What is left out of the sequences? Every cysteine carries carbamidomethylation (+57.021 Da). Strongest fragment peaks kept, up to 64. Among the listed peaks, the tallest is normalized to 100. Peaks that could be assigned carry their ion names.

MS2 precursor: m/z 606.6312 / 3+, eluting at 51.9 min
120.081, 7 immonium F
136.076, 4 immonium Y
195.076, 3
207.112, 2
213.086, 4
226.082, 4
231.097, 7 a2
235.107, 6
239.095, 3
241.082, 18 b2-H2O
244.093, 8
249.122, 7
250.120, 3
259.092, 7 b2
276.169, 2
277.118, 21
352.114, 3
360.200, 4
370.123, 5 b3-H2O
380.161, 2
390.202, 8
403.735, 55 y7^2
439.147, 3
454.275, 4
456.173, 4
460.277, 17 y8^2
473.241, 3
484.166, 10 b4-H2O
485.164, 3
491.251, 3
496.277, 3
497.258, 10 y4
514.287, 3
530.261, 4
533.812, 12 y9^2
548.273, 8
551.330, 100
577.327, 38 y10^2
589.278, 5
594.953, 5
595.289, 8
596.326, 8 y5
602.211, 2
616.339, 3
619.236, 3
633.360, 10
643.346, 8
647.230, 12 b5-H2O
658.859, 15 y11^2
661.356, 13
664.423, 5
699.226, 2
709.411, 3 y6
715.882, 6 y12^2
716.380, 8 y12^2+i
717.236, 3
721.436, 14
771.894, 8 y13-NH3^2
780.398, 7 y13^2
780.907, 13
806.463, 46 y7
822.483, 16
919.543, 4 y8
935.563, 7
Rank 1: EEENYSFLPLVHN(+0.98)II
Probability correct: 0.90
PTMs: deamidation on N13; Error: -9.1 ppm; Matched intensity: 48%; Backbone bonds with an ion: 10 of 14; Protein's organism: Homo sapiens; Precursor neutral mass: 1816.872 Da; Order taken from the database: H12-I15

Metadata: The specimen is from Homo sapiens. Fragmentation method: HCD.